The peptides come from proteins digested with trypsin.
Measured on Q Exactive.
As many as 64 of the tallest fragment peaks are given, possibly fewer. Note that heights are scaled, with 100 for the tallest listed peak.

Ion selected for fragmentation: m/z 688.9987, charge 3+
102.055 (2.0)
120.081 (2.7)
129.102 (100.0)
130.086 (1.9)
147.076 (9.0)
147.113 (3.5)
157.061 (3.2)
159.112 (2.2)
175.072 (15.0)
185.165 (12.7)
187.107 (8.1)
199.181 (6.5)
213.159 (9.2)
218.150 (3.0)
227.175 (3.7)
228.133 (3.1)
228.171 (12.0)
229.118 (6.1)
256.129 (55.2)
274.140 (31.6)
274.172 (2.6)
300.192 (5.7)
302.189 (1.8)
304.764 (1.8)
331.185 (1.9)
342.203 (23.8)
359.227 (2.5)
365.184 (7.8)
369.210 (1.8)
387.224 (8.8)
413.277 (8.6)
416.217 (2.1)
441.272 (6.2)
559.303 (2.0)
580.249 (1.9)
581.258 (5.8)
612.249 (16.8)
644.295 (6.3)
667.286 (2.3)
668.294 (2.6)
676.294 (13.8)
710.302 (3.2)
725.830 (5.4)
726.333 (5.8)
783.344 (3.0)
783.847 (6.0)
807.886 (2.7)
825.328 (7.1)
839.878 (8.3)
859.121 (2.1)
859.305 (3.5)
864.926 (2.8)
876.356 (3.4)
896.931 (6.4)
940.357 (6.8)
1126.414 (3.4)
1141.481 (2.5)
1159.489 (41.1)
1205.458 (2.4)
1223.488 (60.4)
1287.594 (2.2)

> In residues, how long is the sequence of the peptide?
Residues: 18.

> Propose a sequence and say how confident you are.
SSVLLDVKPWDDETDM(ox)AK (0.99)

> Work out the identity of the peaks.
102.055 = Imm-E, 129.102 = y1-H2O, 130.086 = y1-NH3, 147.076 = a2, 147.113 = y1, 157.061 = b2-H2O, 159.112 = int(SV-CO), 175.072 = b2, 185.165 = int(VL-CO), 187.107 = int(SV), 199.181 = int(LL-CO), 213.159 = int(VL), 218.150 = y2, 227.175 = int(LL), 228.171 = int(VK), 229.118 = int(LD), 256.129 = b3-H2O, 274.140 = b3, 300.192 = int(SVL), 342.203 = int(LLD), 359.227 = a4, 365.184 = y3, 369.210 = b4-H2O, 387.224 = b4, 413.277 = int(SVLL), 441.272 = int(VLLD), 580.249 = y10-CH4SO²⁺, 581.258 = y5, 612.249 = y10²⁺, 644.295 = y11-CH4SO²⁺, 667.286 = y11-H2O²⁺, 676.294 = y11²⁺, 710.302 = y6, 725.830 = y12²⁺, 726.333 = y12²⁺ 13C, 783.344 = y13²⁺, 807.886 = y14-CH4SO²⁺, 825.328 = y7, 839.878 = y14²⁺, 876.356 = y8-CH4SO, 940.357 = y8, 1159.489 = y10-CH4SO, 1223.488 = y10

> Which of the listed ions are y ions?
y1, y2, y3, y5, y6, y7, y8, y10, y11, y12, y13 and y14.